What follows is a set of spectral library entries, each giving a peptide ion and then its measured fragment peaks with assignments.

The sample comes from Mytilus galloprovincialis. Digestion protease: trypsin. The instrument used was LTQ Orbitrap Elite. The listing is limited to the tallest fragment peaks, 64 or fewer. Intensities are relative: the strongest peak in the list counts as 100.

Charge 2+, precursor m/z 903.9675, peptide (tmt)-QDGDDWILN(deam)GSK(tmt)
159.09	11	immonium W
173.15	4	?
175.16	3	?
186.15	4	?
188.16	10	?
229.17	2	?
230.17	75	tag ion
247.20	4	?
253.24	64	?
253.25	44	?
255.25	69	?
255.26	75	?
257.27	82	?
259.26	89	?
259.27	83	?
261.27	100	?
288.08	2	int(DGD)
302.11	2	?
330.23	15	a1
351.31	5	?
358.23	18	b1
376.28	13	y1
401.27	4	?
403.11	5	int(DGDD)
446.17	2	?
463.31	7	y2
473.26	33	b2
478.23	2	?
520.33	65	y3
530.28	4	b3
548.28	2	?
561.19	4	?
589.18	4	?
589.35	3	?
618.33	4	y4-NH3
635.35	38	y4
645.30	18	b4
688.34	7	?
742.31	4	b5-H2O
743.30	3	?
748.44	19	y5
759.32	2	?
760.33	86	b5
817.34	2	?
861.52	4	y6
918.41	19	a6
946.41	29	b6
1031.49	4	?
1059.49	15	b7
1162.61	3	?
1172.56	6	?
1270.57	2	b9-NH3
1287.60	6	b9
1288.58	4	?
1315.76	2	?
1334.66	2	?
1470.43	2	?
1490.17	2	?
1490.64	2	?
1537.87	3	?
1575.14	2	?
1608.84	3	?
1648.76	3	?
1711.30	3	?
Confidence: 99%

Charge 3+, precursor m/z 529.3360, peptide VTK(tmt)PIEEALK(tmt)
102.05	4	immonium E
110.07	5	?
120.08	9	?
158.09	4	?
173.13	8	a2
175.12	7	?
183.11	4	b2-H2O
183.15	39	?
186.15	3	?
188.16	3	?
201.12	3	b2
211.14	11	?
228.13	3	?
230.17	100	tag ion
248.18	4	?
253.24	68	?
253.25	17	?
255.25	23	?
255.26	30	?
257.27	25	?
259.09	3	?
259.27	29	?
313.24	6	?
315.26	6	?
330.27	12	?
331.25	3	?
340.19	8	int(PIE)
343.25	8	?
351.31	3	?
359.21	2	?
376.28	41	y1
386.26	6	?
405.22	2	?
414.29	8	?
431.32	3	?
441.30	9	?
455.32	3	?
457.33	8	?
459.31	18	?
469.23	4	int(PIEE)
469.30	4	?
473.33	5	?
487.31	9	?
489.36	25	y2
499.31	6	?
514.35	3	?
540.37	4	b3-H2O
540.41	3	?
558.38	29	b3
560.40	26	y3
570.38	8	?
584.36	9	?
587.33	8	?
671.42	4	y4-H2O
689.44	19	y4
800.47	5	y5-H2O
811.45	4	?
818.48	19	y5
834.42	3	?
835.41	7	?
837.42	5	?
931.57	4	y6
992.54	12	?
1028.60	3	?
Confidence: 99%